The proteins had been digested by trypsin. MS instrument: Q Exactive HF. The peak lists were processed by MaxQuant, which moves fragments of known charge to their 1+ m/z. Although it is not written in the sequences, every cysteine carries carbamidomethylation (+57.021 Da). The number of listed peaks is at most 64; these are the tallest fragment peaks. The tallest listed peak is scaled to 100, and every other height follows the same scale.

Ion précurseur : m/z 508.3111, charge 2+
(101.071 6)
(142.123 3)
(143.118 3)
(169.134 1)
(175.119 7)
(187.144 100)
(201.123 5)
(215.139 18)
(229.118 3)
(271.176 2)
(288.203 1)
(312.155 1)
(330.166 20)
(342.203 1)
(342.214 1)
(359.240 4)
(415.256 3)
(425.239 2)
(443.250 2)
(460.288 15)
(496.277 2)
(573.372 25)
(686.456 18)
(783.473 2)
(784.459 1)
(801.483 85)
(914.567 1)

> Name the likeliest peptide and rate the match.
{"TIDILTAIR": "99%"}

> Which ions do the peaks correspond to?
187.144 -> a2, 801.483 -> y7, 573.372 -> y5, 330.166 -> b3, 215.139 -> b2, 686.456 -> y6, 460.288 -> y4, 175.119 -> y1, 201.123 -> int(ID-CO), 359.240 -> y3, 229.118 -> int(ID), 415.256 -> a4, 443.250 -> b4, 271.176 -> y2-NH3, 783.473 -> y7-H2O, 425.239 -> b4-H2O, 288.203 -> y2, 342.203 -> int(IDI), 312.155 -> b3-H2O, 342.214 -> y3-NH3, 784.459 -> y7-NH3, 914.567 -> y8

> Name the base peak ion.
m/z 187.144: a2, the first 2 residues (TI), charge 1+, minus CO.